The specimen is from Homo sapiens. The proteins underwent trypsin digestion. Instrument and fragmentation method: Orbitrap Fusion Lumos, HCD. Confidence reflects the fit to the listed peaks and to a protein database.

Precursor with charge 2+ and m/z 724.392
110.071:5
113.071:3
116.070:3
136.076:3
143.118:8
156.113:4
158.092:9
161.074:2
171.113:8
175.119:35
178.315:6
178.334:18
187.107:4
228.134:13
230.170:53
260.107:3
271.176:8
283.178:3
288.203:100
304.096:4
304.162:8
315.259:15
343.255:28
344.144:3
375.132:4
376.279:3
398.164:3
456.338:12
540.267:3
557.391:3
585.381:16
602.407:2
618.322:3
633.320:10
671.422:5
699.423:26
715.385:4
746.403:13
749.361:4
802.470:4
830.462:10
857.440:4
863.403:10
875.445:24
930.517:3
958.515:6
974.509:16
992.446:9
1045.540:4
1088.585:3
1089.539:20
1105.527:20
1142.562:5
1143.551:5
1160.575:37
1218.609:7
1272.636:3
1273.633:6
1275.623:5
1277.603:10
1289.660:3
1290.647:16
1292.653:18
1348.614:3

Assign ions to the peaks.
{"y1-NH3": 158.092, "y1": 175.119, "whole tag": 230.170, "int MQ": 260.107, "y2-NH3": 271.176, "y2": 288.203, "a1": 315.259, "b1": 343.255, "int ENM": 375.132, "b2": 456.338, "a3": 557.391, "b3": 585.381, "y5": 618.322, "b4": 699.423, "parent-H2O^2": 715.385, "y6": 749.361, "a5": 802.470, "b5": 830.462, "y7": 863.403, "b6": 958.515, "y8": 992.446, "y9": 1105.527, "b8-H2O": 1142.562, "b8-NH3": 1143.551, "b8": 1160.575}

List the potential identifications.
(tmt)-LLENMQSDLR (confidence 99%)

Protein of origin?
Protein MON2 homolog (MON2, Q7Z3U7), residues 13 to 22.

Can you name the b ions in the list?
b1, b2, b3, b4, b5, b6 and b8.

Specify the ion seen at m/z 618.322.
m/z 618.322 is identified as y5, representing the last 5 residues (QSDLR), charge 1+.

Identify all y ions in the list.
y1, y2, y5, y6, y7, y8 and y9.